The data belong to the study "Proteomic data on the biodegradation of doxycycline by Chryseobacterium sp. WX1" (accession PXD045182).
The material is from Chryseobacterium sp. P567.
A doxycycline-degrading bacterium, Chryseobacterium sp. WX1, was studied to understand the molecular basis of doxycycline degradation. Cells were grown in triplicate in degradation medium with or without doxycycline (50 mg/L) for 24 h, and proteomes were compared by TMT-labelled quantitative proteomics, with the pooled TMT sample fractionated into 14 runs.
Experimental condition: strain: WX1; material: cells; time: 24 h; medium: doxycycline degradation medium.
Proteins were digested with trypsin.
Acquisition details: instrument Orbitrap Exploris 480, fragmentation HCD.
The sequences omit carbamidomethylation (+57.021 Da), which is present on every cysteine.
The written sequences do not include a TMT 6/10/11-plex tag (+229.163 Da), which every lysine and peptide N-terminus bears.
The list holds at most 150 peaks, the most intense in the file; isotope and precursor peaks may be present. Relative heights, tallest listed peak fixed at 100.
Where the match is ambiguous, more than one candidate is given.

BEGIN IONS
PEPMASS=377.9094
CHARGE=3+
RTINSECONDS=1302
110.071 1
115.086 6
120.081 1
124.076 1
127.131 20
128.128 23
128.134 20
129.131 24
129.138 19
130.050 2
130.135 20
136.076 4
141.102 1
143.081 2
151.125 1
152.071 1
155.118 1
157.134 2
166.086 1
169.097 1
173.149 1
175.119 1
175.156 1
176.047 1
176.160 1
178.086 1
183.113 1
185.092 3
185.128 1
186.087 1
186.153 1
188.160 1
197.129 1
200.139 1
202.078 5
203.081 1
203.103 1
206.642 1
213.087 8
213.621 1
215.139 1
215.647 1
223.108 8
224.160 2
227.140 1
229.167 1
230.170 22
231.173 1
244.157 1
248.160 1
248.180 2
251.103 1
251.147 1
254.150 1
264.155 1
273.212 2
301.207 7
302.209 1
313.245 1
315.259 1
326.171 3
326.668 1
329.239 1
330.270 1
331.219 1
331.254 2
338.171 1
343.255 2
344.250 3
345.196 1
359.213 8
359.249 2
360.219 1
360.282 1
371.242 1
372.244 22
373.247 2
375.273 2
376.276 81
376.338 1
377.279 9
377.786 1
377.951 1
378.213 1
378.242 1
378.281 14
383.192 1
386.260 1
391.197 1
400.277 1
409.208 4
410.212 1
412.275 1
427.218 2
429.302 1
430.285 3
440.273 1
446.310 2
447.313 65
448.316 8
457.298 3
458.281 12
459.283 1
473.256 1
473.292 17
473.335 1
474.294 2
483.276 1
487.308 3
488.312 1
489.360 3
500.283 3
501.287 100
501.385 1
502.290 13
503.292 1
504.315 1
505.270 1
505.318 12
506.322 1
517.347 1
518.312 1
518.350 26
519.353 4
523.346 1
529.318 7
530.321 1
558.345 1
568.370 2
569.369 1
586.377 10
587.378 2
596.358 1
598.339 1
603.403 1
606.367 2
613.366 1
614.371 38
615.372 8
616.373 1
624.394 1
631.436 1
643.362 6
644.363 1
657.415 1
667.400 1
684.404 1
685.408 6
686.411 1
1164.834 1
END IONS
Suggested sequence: AAELAAK [0.80]; AAEIAAK [0.15]
These differ only by I and L, which have the same mass.
Annotated peaks under the best match: 115.086 internal-AA-28, 127.131 reporter, 128.128 reporter, 128.134 reporter, 129.131 reporter, 129.138 reporter, 130.135 reporter, 143.081 internal-AA, 157.134 internal-LA-28, 185.128 internal-LA, 215.647 y(2)-17(2+), 224.160 y(2)(2+), 230.170 cleaved tag, 231.173 cleaved tag iso1, 273.212 a(1), 301.207 b(1), 302.209 b(1) iso1, 344.250 a(2), 359.249 y(1)-17, 372.244 b(2), 373.247 b(2) iso1, 376.276 y(1), 377.279 y(1) iso1, 429.302 y(2)-18, 430.285 y(2)-17, 447.313 y(2), 448.316 y(2) iso1, 473.292 a(3), 474.294 a(3) iso1, 483.276 b(3)-18, 501.287 b(3), 502.290 b(3) iso1, 503.292 b(3) iso2, 518.350 y(3), 519.353 y(3) iso1, 586.377 a(4), 587.378 a(4) iso1, 596.358 b(4)-18, 614.371 b(4), 615.372 b(4) iso1, 616.373 b(4) iso2, 631.436 y(4), 657.415 a(5), 667.400 b(5)-18, 685.408 b(5), 686.411 b(5) iso1